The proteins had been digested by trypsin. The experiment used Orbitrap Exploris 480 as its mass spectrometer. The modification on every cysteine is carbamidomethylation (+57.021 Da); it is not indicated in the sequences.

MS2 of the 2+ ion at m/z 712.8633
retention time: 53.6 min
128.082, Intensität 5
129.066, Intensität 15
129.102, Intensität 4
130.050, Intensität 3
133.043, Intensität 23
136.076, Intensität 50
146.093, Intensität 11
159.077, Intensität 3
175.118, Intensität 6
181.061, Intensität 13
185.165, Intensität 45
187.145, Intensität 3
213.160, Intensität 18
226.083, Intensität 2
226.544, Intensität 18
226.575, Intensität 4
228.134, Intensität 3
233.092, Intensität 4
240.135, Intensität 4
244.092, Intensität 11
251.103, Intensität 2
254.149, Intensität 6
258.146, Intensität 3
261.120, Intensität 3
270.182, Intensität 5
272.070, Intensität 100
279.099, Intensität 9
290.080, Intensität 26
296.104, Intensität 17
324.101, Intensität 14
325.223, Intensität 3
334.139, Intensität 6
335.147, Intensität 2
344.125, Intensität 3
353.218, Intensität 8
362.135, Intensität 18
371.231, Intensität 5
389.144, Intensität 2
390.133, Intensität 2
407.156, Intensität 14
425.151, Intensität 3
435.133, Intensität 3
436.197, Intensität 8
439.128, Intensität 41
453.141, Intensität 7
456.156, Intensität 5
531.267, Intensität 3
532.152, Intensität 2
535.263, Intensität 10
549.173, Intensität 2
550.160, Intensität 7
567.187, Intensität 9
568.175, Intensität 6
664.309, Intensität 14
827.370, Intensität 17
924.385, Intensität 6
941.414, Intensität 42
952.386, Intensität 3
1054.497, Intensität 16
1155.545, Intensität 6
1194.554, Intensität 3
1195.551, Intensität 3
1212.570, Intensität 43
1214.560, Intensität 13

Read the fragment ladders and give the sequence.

The precursor has m/z 712.8633 and charge 2+, which gives a neutral mass of 1423.712 Da.

y-ion series, C-terminus onward, starting at 19.018 (water plus a proton):
y1 175.118: +156.100 = R
y2 335.147: +160.029 = C(+57.02)
y3 436.197: +101.050 = T
y4 535.263: +99.066 = V
y5 664.309: +129.046 = E
y6 827.370: +163.061 = Y
y7 941.414: +114.044 = N
y8 1054.497: +113.083 = L/I
y9 1155.545: +101.048 = T
y10 1212.570: +57.025 = G
MH+ minus the last y ion: 212.15 = perhaps L/I + V (order unknown)

b-ion series, N-terminus onward, starting at 1.007 (a proton):
b2 213.160: +212.153 = perhaps L/I + V (order unknown)
b3 270.182: +57.022 = G
b4 371.231: +101.049 = T

Putting the steps together: [gap 212.153]GTLNYEVTCR. This is not a full sequence. L is written for L/I.

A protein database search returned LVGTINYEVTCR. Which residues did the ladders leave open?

LV weighs 212.152, for the gap of 212.153.
Whole peptide: calculated 1423.713 Da, measured 1423.712.

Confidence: near certain, 99%
Ion assignments:
| m/z | ion |
|---|---|
| 133.043 | Imm-C(cam) |
| 136.076 | Imm-Y |
| 159.077 | int GT |
| 175.118 | y(1) |
| 185.165 | a(2) |
| 213.160 | b(2) |
| 228.134 | int IN |
| 240.135 | int VGT-18 |
| 258.146 | int VGT |
| 270.182 | b(3) |
| 335.147 | y(2) |
| 353.218 | b(4)-18 |
| 371.231 | b(4) |
| 389.144 | int NYE-18 |
| 407.156 | int NYE |
| 436.197 | y(3) |
| 535.263 | y(4) |
| 664.309 | y(5) |
| 827.370 | y(6) |
| 924.385 | y(7)-17 |
| 941.414 | y(7) |
| 1054.497 | y(8) |
| 1155.545 | y(9) |
| 1194.554 | y(10)-18 |
| 1195.551 | y(10)-17 |
| 1212.570 | y(10) |